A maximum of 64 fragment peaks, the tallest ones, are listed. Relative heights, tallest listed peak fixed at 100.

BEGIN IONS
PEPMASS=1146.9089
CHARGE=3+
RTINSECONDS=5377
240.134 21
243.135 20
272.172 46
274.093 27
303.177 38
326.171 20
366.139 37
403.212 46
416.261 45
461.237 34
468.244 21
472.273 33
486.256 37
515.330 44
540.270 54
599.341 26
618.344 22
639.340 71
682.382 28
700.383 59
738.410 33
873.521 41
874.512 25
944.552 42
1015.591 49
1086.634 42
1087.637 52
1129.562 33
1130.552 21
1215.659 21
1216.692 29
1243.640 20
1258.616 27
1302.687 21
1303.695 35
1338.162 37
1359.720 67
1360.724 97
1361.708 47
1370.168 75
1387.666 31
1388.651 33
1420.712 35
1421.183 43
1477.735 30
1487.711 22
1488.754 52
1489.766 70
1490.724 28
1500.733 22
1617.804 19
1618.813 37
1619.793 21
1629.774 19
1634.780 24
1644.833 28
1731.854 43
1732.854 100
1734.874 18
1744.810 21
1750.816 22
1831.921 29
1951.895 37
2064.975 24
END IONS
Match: VEKELTPEVLQEWLDELEEMM(ox)LVVHMPR - possible, 60% / VEKELTPEVLQEWLDELEEM(ox)MLVVHMPR - possible, 40%
Positional isomers that this scan does not fully resolve.
Protein: Antithrombin-III (SERPINC1, P01008)
Location: 327-354
Fragment annotation under the best match:
  272.172 y2
  403.212 y3
  540.270 y4
  639.340 y5
  738.410 y6
  1129.562 y9
  1258.616 y10
  1387.666 y11
  1500.733 y12
  1629.774 y13
  1744.810 y14
  1370.168 y22^2
  1420.712 y23^2
  486.256 b4
  599.341 b5
  700.383 b6
  1338.162 y22-CH4SO^2
  468.244 b4-H2O
  682.382 b6-H2O
  326.171 int. PEV
  472.273 int. KELT

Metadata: Origin (species): Homo sapiens. Sample conditions: material: depleted plasma; treatment: adalimumab; clinical group: axial spondyloarthritis, responder. Proteins were digested with trypsin. The peptides were measured on Q Exactive HF.